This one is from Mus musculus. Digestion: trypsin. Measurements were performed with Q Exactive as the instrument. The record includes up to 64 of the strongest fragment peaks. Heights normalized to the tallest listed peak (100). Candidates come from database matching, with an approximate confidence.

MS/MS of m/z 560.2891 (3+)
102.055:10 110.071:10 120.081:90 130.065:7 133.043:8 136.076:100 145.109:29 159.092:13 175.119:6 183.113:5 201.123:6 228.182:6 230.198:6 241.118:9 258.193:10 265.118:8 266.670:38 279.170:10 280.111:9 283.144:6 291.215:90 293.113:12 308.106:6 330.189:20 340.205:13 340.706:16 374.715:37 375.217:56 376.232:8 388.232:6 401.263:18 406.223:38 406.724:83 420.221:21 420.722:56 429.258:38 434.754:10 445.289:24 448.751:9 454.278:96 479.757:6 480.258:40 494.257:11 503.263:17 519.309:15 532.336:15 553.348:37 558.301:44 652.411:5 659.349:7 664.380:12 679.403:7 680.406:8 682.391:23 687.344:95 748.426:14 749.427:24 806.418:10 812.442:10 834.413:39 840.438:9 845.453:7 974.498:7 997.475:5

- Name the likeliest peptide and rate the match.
  [+144.1021]-ANVEEFYEVYK[+144.1021] 99%

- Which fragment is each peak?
  291.215 [y1], 454.278 [y2], 553.348 [y3], 682.391 [y4], 845.453 [y5], 330.189 [b2], 429.258 [b3], 558.301 [b4], 687.344 [b5], 834.413 [b6], 997.475 [b7], 664.380 [y4-H2O], 401.263 [a3], 659.349 [a5], 806.418 [a6], 265.118 [internal-YE-CO], 293.113 [internal-YE], 102.055 [Imm-E], 120.081 [Imm-F], 136.076 [Imm-Y], 145.109 [cleaved tag]